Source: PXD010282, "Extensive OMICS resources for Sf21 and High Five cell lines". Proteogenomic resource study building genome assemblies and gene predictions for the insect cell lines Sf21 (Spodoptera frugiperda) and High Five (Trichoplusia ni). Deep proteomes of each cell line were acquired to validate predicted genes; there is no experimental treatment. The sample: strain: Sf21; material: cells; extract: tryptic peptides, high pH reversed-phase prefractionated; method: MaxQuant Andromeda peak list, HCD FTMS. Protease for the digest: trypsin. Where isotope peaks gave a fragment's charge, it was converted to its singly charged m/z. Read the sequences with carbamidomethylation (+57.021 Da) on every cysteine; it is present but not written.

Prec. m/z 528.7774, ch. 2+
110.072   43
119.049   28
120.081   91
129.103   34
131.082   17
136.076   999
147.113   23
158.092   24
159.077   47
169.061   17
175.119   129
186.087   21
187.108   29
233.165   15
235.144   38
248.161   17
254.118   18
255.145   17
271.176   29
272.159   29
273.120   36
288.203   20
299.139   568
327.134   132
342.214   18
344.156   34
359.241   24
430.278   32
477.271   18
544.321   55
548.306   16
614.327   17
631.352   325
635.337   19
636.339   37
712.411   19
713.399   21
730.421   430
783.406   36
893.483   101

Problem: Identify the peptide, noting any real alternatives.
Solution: YYVSNAALR
Confidence: high

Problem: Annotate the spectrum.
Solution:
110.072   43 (?)
119.049   28 (?)
120.081   91 (?)
129.103   34 (?)
131.082   17 (?)
136.076   999 (Imm-Y)
147.113   23 (?)
158.092   24 (y1-NH3)
159.077   47 (?)
169.061   17 (?)
175.119   129 (y1)
186.087   21 (NA internal)
187.108   29 (VS internal)
233.165   15 (?)
235.144   38 (?)
248.161   17 (?)
254.118   18 (?)
255.145   17 (?)
271.176   29 (y2-NH3)
272.159   29 (?)
273.120   36 (SNA internal)
288.203   20 (y2)
299.139   568 (a2)
327.134   132 (b2)
342.214   18 (y3-NH3)
344.156   34 (SNAA internal)
359.241   24 (y3)
430.278   32 (y4)
477.271   18 (?)
544.321   55 (y5)
548.306   16 (?)
614.327   17 (y6-NH3)
631.352   325 (y6)
635.337   19 (?)
636.339   37 (?)
712.411   19 (y7-H2O)
713.399   21 (y7-NH3)
730.421   430 (y7)
783.406   36 (?)
893.483   101 (y8)

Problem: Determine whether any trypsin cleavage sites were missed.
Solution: Zero.

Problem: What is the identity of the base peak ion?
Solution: What appears at m/z 136.076 is Imm-Y, namely the immonium ion of tyrosine.

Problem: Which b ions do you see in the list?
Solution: b2.

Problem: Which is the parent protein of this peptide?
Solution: Elongation factor 1-gamma (LOC118267505, A0A9R0EJ91, Spodoptera frugiperda), residues 102 to 110 (other genes whose proteins hold it: 1).